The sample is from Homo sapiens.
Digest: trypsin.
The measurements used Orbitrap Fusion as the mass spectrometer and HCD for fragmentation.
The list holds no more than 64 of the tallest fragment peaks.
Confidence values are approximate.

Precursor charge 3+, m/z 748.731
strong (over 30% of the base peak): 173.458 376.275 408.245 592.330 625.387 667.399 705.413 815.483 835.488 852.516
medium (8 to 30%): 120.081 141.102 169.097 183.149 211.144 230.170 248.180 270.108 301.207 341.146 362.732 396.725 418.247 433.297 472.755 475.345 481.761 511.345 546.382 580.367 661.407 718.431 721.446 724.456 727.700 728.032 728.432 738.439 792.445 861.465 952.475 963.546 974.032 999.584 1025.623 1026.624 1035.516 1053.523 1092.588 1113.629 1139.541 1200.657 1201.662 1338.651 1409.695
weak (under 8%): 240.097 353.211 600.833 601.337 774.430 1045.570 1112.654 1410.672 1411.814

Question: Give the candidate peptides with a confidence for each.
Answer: [TMT6plex]-GFSAISC[Carbamidomethyl]TVEGAPASFGK[TMT6plex]
Estimated probability: 99%

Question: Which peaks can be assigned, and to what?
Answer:
120.081: imm F
230.170: tag ion
376.275: y1+
418.247: y6++
433.297: y2+
580.367: y3+
592.330: b4+
667.399: y4+
705.413: b5+
738.439: y5+
774.430: b6-H2O+
792.445: b6+
835.488: y6+
952.475: b7+
963.546: y8+
1035.516: b8-H2O+
1053.523: b8+
1092.588: y9+
1338.651: b11+
1409.695: b12+

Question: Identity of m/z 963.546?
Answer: For m/z 963.546, the assignment is y8+: the last 8 residues (GAPASFGK), charge 1+.

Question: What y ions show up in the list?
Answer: y1, y2, y3, y4, y5, y6, y8 and y9.

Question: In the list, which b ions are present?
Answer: b4, b5, b6, b7, b8, b11 and b12.